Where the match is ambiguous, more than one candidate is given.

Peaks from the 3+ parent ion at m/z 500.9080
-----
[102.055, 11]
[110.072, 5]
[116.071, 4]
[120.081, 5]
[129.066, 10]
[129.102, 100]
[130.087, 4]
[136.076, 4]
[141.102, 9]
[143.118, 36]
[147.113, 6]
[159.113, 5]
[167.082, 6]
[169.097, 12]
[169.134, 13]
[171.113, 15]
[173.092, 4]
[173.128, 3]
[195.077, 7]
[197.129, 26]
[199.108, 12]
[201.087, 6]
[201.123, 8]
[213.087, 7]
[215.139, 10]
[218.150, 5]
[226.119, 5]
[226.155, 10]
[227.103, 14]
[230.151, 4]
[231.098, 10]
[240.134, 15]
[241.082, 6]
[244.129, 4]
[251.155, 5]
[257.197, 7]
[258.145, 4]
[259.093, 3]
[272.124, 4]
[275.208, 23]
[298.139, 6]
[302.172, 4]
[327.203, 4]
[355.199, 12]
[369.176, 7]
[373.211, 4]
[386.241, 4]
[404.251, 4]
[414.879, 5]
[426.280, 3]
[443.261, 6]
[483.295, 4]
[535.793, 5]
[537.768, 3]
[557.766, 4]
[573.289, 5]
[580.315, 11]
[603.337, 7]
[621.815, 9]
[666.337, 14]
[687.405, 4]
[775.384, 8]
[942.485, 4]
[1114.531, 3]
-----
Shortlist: {"EEPAEAVGDWRKN": 0.90}
Calculated monoisotopic mass: 1499.7005 Da
Bond coverage: 5 of 12
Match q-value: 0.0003
Protein: Troponin I (B9VJM2)
Residues: 145-157
Measured neutral mass: 1499.702 Da
Fragment assignments:
603.34: y4
302.17: y4++
775.38: y6
537.77: y9++
573.29: y10++
621.82: y11++
414.88: y11+++
259.09: b2
244.13: y2-NH3
241.08: b2-H2O
102.06: a1
231.10: a2

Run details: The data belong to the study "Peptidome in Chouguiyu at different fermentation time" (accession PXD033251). Sample origin: Siniperca chuatsi. Conditions of this sample: material: fermented fish (Chouguiyu); treatment: spontaneous fermentation; time: 8 days fermentation; extract: peptide extract (0.01 M HCl, ethanol deproteinised). Protease: none. MS instrument: Q Exactive HF | fragmentation: HCD.